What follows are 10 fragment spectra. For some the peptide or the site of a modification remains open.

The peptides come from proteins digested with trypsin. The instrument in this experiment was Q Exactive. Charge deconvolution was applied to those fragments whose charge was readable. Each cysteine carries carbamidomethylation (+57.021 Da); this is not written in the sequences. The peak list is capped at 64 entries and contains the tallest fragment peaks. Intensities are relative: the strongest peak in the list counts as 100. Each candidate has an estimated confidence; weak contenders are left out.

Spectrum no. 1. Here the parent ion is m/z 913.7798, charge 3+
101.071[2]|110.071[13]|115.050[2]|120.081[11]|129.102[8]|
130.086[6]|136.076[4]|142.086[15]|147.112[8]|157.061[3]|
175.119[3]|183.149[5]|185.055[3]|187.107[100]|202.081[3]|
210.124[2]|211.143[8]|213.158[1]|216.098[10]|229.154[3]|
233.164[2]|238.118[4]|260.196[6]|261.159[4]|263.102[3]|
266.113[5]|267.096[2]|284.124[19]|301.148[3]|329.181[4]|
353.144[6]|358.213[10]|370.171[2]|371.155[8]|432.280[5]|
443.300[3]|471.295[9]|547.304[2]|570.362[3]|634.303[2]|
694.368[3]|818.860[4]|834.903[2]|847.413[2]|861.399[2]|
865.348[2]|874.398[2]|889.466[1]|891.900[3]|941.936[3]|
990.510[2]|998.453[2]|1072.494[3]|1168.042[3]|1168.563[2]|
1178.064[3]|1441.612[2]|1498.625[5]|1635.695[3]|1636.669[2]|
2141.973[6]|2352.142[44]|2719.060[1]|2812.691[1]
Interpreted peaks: none
Match: not identified

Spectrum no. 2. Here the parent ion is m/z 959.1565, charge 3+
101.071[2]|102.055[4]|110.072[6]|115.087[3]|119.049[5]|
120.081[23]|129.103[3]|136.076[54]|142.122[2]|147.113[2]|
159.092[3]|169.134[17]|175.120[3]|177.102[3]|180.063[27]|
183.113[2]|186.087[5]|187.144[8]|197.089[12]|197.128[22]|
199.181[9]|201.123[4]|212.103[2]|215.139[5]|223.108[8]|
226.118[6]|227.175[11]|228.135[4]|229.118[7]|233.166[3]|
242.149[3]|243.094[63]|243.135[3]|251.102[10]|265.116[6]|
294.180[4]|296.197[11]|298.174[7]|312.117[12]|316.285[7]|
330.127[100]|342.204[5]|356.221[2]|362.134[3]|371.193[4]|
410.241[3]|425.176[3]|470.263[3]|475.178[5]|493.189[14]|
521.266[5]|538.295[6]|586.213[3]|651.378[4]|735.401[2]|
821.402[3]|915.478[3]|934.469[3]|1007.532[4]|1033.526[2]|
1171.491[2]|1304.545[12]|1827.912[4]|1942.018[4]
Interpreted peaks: none
Match: unidentified

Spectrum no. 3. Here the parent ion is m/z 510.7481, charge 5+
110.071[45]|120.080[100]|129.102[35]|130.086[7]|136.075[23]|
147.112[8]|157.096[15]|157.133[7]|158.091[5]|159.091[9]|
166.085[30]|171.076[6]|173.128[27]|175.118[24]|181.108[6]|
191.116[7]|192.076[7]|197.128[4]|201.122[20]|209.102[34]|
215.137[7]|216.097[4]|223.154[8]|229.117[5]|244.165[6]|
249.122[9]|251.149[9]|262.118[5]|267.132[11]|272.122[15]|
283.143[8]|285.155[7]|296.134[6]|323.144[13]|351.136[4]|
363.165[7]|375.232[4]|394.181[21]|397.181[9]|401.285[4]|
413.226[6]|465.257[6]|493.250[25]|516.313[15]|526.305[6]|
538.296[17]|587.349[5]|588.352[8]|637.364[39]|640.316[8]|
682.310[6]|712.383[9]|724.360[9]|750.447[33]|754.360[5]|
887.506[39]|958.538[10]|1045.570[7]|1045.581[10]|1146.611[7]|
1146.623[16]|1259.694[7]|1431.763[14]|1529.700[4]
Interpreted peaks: none
Match: no peptide assigned

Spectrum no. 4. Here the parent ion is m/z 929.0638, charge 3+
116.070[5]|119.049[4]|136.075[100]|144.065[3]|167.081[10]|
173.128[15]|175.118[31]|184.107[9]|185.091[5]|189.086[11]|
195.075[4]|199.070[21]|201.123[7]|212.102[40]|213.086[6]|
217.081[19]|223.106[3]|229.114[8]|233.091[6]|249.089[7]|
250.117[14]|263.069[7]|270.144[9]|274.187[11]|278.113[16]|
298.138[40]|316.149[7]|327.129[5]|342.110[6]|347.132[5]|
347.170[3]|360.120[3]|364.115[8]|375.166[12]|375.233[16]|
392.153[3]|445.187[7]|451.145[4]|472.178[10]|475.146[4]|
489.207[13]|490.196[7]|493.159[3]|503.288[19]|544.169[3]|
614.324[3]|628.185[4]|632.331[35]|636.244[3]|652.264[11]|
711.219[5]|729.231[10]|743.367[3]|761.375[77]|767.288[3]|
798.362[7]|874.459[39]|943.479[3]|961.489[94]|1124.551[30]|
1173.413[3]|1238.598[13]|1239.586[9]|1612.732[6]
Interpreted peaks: none
Match: no reliable match

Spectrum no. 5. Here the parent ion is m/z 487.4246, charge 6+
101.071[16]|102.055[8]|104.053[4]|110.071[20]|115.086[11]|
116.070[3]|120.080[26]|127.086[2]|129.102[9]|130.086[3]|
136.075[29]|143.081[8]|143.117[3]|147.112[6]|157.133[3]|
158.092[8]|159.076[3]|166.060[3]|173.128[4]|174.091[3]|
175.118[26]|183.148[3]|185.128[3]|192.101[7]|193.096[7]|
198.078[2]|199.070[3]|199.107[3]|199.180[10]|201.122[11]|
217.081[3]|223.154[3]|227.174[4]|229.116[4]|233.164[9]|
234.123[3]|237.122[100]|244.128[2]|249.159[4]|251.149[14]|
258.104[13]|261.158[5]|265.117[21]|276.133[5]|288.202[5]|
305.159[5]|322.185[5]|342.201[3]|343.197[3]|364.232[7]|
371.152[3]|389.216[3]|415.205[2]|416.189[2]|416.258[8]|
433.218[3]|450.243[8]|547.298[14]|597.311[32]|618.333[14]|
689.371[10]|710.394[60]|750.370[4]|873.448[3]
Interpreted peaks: none
Match: none found

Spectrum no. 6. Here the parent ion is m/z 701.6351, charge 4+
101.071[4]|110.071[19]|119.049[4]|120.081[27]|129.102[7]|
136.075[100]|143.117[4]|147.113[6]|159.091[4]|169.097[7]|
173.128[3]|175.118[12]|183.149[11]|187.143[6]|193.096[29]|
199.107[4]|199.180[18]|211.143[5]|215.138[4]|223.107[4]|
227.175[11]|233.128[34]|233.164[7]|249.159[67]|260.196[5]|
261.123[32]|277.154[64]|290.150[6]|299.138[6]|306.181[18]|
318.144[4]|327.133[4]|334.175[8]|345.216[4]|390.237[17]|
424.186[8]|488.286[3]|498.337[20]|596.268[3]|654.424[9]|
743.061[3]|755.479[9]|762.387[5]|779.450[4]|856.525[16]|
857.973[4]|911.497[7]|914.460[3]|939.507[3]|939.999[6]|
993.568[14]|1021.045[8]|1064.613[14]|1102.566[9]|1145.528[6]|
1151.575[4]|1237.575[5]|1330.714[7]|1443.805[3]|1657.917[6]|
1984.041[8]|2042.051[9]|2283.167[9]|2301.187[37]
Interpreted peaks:
147.11,y1 +K
260.20,y2 +I
187.14,y3++ +L
1443.81,y12
857.97,y15++ +ASL
993.57,y18++ +ASL
1102.57,b20++
129.10,y1-H2O
193.10,a2
101.07,Q immonium
136.08,Y immonium
Match: YGKNLNQASLASLTEQLDKEVQLIK
How sure: 65%
Runners-up: none of these [35%]

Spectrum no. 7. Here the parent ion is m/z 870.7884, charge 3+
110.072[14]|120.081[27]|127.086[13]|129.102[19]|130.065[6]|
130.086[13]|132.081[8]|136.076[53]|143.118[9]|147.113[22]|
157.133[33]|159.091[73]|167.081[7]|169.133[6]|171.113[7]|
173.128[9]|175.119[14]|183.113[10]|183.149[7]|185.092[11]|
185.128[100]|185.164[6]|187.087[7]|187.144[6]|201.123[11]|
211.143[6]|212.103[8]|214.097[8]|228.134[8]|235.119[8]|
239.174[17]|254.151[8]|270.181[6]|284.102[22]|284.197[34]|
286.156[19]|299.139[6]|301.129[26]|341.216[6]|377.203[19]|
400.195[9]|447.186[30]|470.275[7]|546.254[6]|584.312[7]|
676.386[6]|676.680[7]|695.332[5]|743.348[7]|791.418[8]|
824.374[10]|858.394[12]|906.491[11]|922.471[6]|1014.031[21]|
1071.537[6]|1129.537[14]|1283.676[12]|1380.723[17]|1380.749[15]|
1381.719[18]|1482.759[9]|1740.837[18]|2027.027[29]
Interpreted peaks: none
Match: unknown

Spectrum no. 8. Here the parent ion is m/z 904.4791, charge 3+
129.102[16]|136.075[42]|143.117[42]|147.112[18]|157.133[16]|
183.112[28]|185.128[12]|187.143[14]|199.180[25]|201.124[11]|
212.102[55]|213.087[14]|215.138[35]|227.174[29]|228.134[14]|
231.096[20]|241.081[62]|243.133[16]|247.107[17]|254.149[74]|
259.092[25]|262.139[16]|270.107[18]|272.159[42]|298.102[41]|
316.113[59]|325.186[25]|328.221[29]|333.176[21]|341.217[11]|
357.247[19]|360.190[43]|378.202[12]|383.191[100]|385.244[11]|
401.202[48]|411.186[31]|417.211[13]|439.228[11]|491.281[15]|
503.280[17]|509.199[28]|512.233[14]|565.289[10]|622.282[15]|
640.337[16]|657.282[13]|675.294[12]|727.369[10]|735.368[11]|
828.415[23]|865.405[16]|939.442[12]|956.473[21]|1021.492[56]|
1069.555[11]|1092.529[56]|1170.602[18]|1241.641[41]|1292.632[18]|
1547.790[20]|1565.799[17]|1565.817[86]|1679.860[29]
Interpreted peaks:
147.11,y1 +K
1292.63,y12
201.12,b2 +IS
272.16,b3 +A
385.24,b4 +L
129.10,y1-H2O
183.11,b2-H2O
254.15,b3-H2O
357.25,a4
136.08,Y immonium
Match: ISALVNVYKSKTNSSNSLNSLDDLK via the M+1 peak
How sure: 35%
Runners-up: none of these [65%]

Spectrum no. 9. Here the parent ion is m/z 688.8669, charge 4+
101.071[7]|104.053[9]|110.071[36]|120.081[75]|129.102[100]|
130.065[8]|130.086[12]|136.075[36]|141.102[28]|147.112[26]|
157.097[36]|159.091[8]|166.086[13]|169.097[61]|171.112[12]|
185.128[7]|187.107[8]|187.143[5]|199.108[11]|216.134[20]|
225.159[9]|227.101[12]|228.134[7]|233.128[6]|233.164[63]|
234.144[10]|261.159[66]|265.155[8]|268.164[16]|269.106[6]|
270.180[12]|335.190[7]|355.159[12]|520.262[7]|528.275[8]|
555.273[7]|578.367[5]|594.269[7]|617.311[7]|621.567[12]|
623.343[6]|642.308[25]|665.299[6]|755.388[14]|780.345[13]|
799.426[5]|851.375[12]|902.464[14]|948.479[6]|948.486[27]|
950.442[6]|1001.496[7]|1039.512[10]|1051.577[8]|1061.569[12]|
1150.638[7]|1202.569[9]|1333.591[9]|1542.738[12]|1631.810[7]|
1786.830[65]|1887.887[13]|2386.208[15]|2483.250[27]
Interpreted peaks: none
Match: no peptide assigned

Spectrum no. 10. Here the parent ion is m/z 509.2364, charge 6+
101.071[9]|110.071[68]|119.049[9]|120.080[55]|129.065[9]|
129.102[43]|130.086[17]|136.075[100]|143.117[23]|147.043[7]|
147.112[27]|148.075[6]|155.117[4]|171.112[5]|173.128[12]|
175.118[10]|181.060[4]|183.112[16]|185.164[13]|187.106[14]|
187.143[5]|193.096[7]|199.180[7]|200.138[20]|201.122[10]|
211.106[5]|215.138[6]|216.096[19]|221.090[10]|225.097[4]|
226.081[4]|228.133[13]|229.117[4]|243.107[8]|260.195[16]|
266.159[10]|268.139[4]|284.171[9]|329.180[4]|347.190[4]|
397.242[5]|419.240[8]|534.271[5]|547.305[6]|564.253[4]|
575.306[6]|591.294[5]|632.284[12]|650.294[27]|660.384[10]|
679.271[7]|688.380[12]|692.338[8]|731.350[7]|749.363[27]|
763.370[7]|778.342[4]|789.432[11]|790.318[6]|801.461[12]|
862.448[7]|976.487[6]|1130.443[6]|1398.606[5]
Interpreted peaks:
147.11,y1 +K
284.17,y2 +H
268.14,y4++ +NH
650.29,y5 +D
749.36,y6 +V
862.45,y7 +L
976.49,y8 +N
221.09,b2 +YG
1398.61,b12
129.10,y1-H2O
130.09,y1-NH3
266.16,y2-H2O
632.28,y5-H2O
731.35,y6-H2O
1130.44,b10-H2O
193.10,a2
143.12,internal GI-CO
171.11,internal GI
187.14,internal TI-CO
200.14,internal NL-CO
215.14,internal TI
216.10,internal TN
228.13,internal NL
243.11,internal QN
101.07,Q immonium
110.07,H immonium
120.08,F immonium
136.08,Y immonium
Match: YGIENGHM(ox)ETIHAFTNDQNLVDNHHK
How sure: 90%
Calculated monoisotopic mass: 3049.3737 Da